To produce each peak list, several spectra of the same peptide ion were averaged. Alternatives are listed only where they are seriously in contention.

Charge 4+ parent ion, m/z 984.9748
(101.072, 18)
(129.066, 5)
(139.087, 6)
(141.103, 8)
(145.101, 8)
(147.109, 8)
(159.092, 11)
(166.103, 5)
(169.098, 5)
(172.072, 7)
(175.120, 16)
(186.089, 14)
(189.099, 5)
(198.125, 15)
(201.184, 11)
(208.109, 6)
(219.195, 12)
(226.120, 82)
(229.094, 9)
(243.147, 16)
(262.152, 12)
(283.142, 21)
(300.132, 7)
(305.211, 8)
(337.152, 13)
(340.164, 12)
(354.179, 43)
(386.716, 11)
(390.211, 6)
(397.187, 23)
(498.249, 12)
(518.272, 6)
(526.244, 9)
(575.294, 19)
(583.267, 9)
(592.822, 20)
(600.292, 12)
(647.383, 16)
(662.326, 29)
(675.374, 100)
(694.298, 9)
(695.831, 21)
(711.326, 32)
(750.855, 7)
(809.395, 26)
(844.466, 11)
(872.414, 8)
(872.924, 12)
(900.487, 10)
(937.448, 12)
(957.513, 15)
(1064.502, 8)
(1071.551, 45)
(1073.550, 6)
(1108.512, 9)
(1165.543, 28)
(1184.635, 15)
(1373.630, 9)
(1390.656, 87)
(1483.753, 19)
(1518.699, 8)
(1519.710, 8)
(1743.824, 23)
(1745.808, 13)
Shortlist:
1. [+304.2054]-QGGGAPAGGNIGGGQPQGGWGQPQQPQGGNQFSGGAQSR (0.99)
Monoisotopic mass: 3935.8703 Da
Intensity explained: 80%
Source protein: Single-stranded DNA-binding protein (ssb, P0AGE0)
Species: Escherichia coli
Order not shown by the fragments: Q1-A5, P6-G8, G12-Q15, P16-Q22, P23-Q24, P26-Q27, G35-A36
Fragment annotation: b5 at 675.374 | y14 at 1390.656 | internal QP at 226.120 | b10 at 1071.551 | internal QPQ at 354.179 | y7 at 662.326 | y12 at 1165.543 | y8 at 809.395 | y17 at 1743.824 | internal PAGGN at 397.187 | internal GQP at 283.142 | y14^2 at 695.831 | b15 at 1483.753 | y6 at 575.294 | Q immonium at 101.072 | a5 at 647.383 | y1 at 175.120 | b9 at 957.513 | internal QP-28 at 198.125 | b11 at 1184.635 | internal GQ at 186.089 | internal GGQP at 340.164 | y2 at 262.152 | y17^2 isotope at 872.924 | y9 at 937.448 | W immonium at 159.092 | b8 at 900.487 | internal GGN at 229.094 | y12^2 at 583.267 | y14-17 at 1373.630 | y11 at 1108.512 | y10^2 at 526.244 | y17^2 at 872.414 | internal AP-28 at 141.103 | y15 isotope at 1519.710 | y15 at 1518.699 | whole tag at 305.211 | internal GNQ at 300.132 | y15-18^2 at 750.855 | internal GN at 172.072 | y3 at 390.211 | y5 at 518.272 | internal GA at 129.066 | internal AP at 169.098

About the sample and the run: Sample organism: Escherichia coli. Tandem mass spectra were obtained by HCD.